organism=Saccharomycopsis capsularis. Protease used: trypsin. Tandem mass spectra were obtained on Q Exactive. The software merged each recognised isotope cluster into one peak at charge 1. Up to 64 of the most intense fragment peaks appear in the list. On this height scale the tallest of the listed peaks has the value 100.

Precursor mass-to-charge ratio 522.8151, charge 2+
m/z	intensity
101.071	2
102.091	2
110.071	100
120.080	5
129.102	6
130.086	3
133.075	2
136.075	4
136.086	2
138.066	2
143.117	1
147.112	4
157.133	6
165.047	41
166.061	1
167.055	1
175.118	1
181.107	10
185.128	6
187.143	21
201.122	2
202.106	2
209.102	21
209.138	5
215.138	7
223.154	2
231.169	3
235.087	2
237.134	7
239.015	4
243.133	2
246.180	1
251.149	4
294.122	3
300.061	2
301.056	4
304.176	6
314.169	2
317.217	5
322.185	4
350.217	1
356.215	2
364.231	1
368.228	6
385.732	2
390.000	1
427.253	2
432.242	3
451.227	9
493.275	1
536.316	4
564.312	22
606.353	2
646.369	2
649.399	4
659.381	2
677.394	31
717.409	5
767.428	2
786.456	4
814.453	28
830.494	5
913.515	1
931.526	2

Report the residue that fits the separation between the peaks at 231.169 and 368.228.
A gap of 137.059 fits histidine (H), residue mass 137.059.

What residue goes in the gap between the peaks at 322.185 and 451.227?
The separation is 129.042, consistent with glutamate (E) at residue mass 129.043.

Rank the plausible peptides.
HALEIIHVL
Assignment confidence: 99%

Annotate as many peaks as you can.
110.071 → immonium H
157.133 → int AL-CO
181.107 → a2
185.128 → int AL
209.102 → b2
209.138 → int HV-CO
215.138 → int LE-CO
223.154 → int IH-CO
231.169 → y2
237.134 → int HV
243.133 → int LE
251.149 → int IH
304.176 → b3-H2O
314.169 → int ALE
322.185 → b3
350.217 → y3-H2O
356.215 → int LEI
364.231 → int IIH
368.228 → y3
427.253 → int ALEI
451.227 → b4
493.275 → int EIIH
536.316 → a5
564.312 → b5
649.399 → a6
659.381 → b6-H2O
677.394 → b6
786.456 → a7
814.453 → b7
913.515 → b8

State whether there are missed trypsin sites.
No missed cleavages.

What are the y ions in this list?
y2 and y3.

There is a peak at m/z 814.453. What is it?
At m/z 814.453: b7, corresponding to the first 7 residues (HALEIIH), charge 1+.

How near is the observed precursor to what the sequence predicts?
Calculated m/z: 522.8137; error: +2.8 ppm.